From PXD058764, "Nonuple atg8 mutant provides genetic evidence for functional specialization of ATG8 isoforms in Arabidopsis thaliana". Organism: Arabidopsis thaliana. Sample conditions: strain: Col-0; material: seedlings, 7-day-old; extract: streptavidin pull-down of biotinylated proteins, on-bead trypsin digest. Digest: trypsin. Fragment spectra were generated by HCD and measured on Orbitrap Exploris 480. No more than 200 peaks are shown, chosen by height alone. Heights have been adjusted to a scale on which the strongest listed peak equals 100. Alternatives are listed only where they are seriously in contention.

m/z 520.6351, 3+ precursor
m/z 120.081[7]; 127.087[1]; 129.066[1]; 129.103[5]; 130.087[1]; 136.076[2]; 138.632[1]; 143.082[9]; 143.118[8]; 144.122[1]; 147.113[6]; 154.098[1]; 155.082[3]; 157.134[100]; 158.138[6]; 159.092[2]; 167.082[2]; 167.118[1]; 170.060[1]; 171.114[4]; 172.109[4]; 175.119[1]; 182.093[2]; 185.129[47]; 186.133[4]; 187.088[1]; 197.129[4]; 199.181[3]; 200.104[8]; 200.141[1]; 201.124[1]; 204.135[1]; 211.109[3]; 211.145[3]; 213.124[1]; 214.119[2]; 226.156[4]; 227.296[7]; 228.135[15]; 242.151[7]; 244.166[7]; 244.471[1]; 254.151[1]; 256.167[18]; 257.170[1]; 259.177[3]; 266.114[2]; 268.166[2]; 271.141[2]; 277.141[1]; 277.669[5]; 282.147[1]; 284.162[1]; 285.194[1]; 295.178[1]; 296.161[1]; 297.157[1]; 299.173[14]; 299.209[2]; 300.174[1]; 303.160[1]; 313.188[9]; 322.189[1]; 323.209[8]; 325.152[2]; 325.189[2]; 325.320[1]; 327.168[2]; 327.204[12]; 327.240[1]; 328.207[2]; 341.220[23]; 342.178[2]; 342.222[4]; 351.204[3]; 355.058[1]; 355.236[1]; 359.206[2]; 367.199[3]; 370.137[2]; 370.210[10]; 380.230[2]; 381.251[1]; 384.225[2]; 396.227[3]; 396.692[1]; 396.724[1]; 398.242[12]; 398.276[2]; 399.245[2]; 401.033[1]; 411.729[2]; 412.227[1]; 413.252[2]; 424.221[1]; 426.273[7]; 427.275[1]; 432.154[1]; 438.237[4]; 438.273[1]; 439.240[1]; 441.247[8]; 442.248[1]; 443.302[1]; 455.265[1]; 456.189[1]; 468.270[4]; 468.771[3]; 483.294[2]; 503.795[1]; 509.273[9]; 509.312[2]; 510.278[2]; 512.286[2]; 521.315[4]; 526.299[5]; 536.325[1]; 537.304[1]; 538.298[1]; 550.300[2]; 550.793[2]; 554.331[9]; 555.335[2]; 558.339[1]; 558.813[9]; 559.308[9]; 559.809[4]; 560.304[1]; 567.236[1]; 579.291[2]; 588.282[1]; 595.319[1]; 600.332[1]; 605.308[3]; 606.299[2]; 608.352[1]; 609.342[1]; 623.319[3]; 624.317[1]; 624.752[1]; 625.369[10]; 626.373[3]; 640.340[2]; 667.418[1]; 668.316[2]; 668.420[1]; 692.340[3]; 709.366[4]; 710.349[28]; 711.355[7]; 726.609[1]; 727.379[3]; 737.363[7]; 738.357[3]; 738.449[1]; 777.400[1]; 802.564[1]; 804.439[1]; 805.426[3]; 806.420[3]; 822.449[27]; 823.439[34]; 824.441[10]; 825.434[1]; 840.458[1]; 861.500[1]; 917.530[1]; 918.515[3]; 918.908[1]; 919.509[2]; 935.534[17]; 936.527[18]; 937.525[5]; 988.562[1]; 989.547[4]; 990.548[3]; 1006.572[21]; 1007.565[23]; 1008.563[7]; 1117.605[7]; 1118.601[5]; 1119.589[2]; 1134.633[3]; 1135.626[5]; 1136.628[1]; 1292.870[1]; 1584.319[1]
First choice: ALAAVQALLS[-18.0106]NQGPPK
Certainty: 85%
Lower-ranked matches: something else (confidence 15%)
PTMs: dehydration on S10
Formula: C70H118N20O20
Theoretical neutral mass: 1558.8831 Da
Matched intensity: 62%
Bonds covered: 14 of 15
Order not shown by the fragments: A1-L2
Identified fragments: 127.087 is internal GP-CO, 129.103 is y1-H2O, 130.087 is y1-NH3, 143.082 is internal AA, 147.113 is y1, 155.082 is internal GP, 157.134 is a2, 158.138 is a2 M+1, 167.118 is b2-H2O, 171.114 is y3++, 172.109 is internal QA-CO, 185.129 is b2, 186.133 is b2 M+1, 200.104 is internal QA, 200.141 is internal VQ-CO, 226.156 is y2-H2O, 228.135 is internal VQ, 242.151 is internal AAV, 244.166 is y2, 256.167 is b3, 257.170 is b3 M+1, 297.157 is internal LS[-18.0106]N, 299.173 is internal AVQ, 299.209 is a4, 300.174 is internal AVQ M+1, 313.188 is internal QAL, 323.209 is y3-H2O, 327.204 is b4, 328.207 is b4 M+1, 341.220 is y3, 342.222 is y3 M+1, 355.236 is internal LAAV, 370.210 is internal AAVQ, 380.230 is y4-H2O, 398.242 is y4, 398.276 is a5, 399.245 is y4 M+1, 411.729 is y8++, 412.227 is y8++ M+1, 426.273 is b5, 427.275 is b5 M+1, 468.270 is y9++, 468.771 is y9++ M+1, 503.795 is y10++, 509.273 is y5-NH3, 510.278 is y5-NH3 M+1, 526.299 is y5, 536.325 is b6-H2O, 537.304 is b6-NH3, 554.331 is b6, 555.335 is b6 M+1, 558.813 is y11-H2O++, 559.308 is y11-NH3++, 559.809 is y11-NH3++ M+1, 623.319 is y6-NH3, 624.317 is y6-NH3 M+1, 625.369 is b7, 626.373 is b7 M+1, 640.340 is y6, 692.340 is y7-NH3, 709.366 is y7, 738.449 is b8, 804.439 is y8-H2O, 805.426 is y8-NH3, 822.449 is y8, 917.530 is y9-H2O, 918.515 is y9-NH3, 935.534 is y9, 988.562 is y10-H2O, 989.547 is y10-NH3, 990.548 is y10-NH3 M+1, 1006.572 is y10, 1117.605 is y11-NH3, 1118.601 is y11-NH3 M+1, 1134.633 is y11